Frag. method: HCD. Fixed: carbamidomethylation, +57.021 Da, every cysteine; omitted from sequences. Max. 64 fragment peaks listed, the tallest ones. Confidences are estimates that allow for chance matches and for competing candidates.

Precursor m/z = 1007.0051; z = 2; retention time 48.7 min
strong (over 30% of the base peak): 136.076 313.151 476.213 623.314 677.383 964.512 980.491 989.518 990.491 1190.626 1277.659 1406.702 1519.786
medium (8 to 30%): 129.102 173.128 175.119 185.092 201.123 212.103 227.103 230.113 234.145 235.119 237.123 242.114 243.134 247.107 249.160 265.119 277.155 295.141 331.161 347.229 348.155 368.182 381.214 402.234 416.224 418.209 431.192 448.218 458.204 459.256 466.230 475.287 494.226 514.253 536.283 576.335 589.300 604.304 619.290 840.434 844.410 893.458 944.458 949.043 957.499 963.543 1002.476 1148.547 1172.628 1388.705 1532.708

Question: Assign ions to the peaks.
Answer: 1190.626 = y11 | 1277.659 = y12 | 313.151 = b4-H2O | 1406.702 = y13 | 476.213 = b5-H2O | 136.076 = Y immonium | 1519.786 = y14 | 980.491 = y9 | 677.383 = y6 | 576.335 = y5 | 893.458 = y8 | 247.107 = int TY-H2O | 234.145 = y2 | 249.160 = int YL-CO | 475.287 = y4 | 230.113 = b3 | 265.119 = int TY | 185.092 = int SP | 331.161 = b4 | 347.229 = y3 | 466.230 = a5 | 589.300 = b6-H2O | 173.128 = int LS-CO | 494.226 = b5 | 212.103 = b3-H2O | 237.123 = int TY-CO | 129.102 = y1-H2O | 277.155 = int YL | 243.134 = int LE | 514.253 = int PLSSE | 201.123 = int LS

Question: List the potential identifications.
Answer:
- AGTTYLESPLSSETTQLSK (firm, 99%)

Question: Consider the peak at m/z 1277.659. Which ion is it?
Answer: The signal at m/z 1277.659 is annotated y12: the last 12 residues (SPLSSETTQLSK), charge 1+.

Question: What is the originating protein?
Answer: Small ribosomal subunit protein uS17m (MRPS17, Q9Y2R5), residues 101 to 119.